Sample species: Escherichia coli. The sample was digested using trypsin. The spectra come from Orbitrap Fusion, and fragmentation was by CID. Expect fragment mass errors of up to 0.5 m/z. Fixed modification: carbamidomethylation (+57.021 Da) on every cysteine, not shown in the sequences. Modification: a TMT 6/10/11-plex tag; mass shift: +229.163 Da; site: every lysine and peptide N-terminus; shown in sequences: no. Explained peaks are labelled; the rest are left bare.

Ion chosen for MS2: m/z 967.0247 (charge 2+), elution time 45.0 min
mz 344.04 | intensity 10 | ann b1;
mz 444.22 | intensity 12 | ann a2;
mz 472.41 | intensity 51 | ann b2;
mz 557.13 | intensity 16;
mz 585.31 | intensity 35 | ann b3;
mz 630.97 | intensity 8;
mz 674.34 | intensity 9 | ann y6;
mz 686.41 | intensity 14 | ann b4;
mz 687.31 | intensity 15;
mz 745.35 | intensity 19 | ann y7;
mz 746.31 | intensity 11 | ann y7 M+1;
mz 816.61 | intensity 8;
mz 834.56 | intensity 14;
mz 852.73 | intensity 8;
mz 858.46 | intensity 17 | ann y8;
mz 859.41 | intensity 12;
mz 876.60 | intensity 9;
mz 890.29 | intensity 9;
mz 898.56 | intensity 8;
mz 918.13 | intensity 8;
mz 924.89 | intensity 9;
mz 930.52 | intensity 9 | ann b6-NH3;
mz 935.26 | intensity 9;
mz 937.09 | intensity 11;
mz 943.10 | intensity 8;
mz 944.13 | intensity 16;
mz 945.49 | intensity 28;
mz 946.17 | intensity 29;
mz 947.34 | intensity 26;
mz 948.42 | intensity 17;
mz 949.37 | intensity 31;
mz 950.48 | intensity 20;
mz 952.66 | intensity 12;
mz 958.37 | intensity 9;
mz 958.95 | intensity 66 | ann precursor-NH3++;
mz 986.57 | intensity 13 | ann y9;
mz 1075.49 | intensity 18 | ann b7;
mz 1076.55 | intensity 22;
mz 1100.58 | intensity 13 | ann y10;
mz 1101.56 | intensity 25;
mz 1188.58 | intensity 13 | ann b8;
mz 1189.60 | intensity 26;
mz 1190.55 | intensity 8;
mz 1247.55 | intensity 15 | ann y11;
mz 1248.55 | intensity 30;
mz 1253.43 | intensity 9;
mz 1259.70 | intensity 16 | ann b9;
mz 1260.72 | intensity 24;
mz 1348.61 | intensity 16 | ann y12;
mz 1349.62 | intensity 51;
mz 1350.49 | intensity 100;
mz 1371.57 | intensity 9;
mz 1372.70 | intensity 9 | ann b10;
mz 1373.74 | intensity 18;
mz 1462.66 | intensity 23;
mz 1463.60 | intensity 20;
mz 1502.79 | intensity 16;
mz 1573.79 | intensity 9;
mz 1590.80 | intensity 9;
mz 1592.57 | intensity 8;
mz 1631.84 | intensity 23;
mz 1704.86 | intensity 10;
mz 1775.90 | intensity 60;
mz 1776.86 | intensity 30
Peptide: NQLTFNQIALEEAGR [0.99]
Modifications: only the fixed ones
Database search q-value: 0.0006
From protein: DNA polymerase I (polA, P00582)
Residues: 482-496
Taxon: Escherichia coli
Neutral mass: 1932.035 Da
Stretches of unproven order: E11-R15